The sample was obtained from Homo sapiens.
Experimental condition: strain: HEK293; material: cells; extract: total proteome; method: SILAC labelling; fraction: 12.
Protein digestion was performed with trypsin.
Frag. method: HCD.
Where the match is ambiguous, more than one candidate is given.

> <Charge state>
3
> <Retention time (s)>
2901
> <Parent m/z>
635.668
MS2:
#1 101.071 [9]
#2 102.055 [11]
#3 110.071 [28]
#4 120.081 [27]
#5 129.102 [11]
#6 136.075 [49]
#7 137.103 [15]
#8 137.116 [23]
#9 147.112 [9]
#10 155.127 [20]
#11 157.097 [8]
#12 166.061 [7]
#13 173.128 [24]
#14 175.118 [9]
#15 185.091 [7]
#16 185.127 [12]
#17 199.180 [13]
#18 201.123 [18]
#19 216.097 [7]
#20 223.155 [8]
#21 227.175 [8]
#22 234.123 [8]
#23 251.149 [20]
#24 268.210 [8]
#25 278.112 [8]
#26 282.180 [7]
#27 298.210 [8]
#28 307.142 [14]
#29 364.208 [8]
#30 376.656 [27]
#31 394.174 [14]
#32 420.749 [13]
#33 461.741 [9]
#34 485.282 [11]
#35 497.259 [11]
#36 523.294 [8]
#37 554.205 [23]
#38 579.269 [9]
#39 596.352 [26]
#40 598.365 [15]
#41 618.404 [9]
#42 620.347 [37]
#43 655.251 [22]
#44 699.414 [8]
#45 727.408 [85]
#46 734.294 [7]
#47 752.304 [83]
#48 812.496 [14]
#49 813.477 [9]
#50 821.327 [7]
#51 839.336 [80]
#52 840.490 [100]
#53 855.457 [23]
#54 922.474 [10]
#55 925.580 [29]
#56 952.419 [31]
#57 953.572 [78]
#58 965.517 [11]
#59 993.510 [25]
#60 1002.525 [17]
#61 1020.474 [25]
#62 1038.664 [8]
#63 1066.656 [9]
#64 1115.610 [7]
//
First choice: LRSQLELLISPTC(+57.02)SC(+57.02)K (99%)
Theoretical neutral mass: 1903.9860 Da | Share of listed intensity explained: 62% | Backbone bonds with an ion: 12 of 15 | Protein match: Sister chromatid cohesion protein PDS5 homolog A (PDS5A, Q29RF7) | Taxon: Homo sapiens
Ions assigned: 840.490: b7, 727.408: b6, 752.304: y6, 839.336: y7, 953.572: b8, 952.419: y8, 925.580: a8, 376.656: y6++, 173.128: int IS-CO, 554.205: y4, 655.251: y5, 201.123: int IS, 598.365: b5, 394.174: y3, 812.496: a7, 307.142: y2, 199.180: int LL-CO, 420.749: b7++, 102.055: imm E, 485.282: b4, 129.102: y1-H2O, 101.071: imm Q, 147.112: y1, 1066.656: b9, 699.414: a6, 227.175: int LL, 364.208: b6++, 1038.664: a9, 157.097: int SP-CO, 216.097: int SQ, 185.091: int SP, 734.294: y6-H2O, 821.327: y7-H2O